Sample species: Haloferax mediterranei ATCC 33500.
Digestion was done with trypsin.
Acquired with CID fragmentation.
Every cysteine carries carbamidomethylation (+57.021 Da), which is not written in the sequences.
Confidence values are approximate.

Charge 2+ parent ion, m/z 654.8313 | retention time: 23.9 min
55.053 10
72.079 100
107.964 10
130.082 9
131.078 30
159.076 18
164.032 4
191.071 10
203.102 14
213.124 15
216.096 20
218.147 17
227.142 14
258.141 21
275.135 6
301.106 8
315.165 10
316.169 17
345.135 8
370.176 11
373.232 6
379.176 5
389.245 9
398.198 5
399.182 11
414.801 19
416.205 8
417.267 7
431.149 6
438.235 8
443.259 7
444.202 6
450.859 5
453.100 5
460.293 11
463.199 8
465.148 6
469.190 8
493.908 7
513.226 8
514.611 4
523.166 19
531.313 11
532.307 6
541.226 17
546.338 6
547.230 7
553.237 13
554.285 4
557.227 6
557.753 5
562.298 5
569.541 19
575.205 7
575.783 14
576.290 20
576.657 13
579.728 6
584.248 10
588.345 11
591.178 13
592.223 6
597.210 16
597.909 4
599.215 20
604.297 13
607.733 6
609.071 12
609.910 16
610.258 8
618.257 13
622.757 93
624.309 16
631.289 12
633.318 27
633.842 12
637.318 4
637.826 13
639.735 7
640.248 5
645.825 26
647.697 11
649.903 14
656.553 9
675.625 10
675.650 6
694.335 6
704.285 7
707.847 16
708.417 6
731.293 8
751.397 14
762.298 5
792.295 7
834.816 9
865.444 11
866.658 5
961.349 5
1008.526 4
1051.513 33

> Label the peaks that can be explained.
72.079,Imm-V
1051.513,y_10
131.078,a_2
645.825,parent-H2O^2
258.141,b_3
159.076,b_2
218.147,y_2
541.226,b_6-NH3
575.783,y_11^2
751.397,y_7
604.297,y_12^2
865.444,y_8
588.345,y_6
460.293,y_4
531.313,y_5
315.165,b_4
389.245,y_3
704.285,b_7-NH3
443.259,y_4-NH3
444.202,b_5

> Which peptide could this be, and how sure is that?
#1 TGVGENYGAAK[Carbamyl]AK, probability 0.85
#2 another sequence or form, probability 0.15

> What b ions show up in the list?
b2, b3, b4 and b5.

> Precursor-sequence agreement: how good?
The expected m/z is 654.8308, making the error +0.8 ppm.